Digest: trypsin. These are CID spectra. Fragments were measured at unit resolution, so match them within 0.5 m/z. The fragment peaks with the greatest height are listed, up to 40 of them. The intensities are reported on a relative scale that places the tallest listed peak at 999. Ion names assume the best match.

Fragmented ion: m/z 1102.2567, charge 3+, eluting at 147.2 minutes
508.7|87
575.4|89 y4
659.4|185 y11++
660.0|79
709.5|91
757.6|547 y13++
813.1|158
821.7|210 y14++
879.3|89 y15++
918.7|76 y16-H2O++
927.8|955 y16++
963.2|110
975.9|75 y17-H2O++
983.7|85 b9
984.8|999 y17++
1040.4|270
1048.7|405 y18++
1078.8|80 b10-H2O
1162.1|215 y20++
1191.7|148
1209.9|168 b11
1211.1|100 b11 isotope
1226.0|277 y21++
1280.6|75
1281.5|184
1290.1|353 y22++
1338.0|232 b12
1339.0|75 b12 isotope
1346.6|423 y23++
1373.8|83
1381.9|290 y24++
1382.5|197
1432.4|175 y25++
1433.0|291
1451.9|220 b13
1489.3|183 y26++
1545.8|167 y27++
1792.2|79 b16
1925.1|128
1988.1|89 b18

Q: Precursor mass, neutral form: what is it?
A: (m/z − 1.00728) × 3 = 3303.748 Da.

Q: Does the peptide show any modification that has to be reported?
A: No reportable modification.

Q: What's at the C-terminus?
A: Arginine, i.e. R.

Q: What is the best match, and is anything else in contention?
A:
#1 SQLLTAIQQLIQNPDQPVSTINLVDDRER: 99%

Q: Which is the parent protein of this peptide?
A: Surfactin synthase subunit 3 (srfAC, Q08787), residues 419 to 447.

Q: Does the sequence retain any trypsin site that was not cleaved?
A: The sequence shows 1: after R27.

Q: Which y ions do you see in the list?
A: y4, y11, y13, y14, y15, y16, y17, y18, y20, y21, y22, y23, y24, y25, y26 and y27.

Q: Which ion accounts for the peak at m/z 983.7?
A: m/z 983.7: b9, the first 9 residues (SQLLTAIQQ), charge 1+.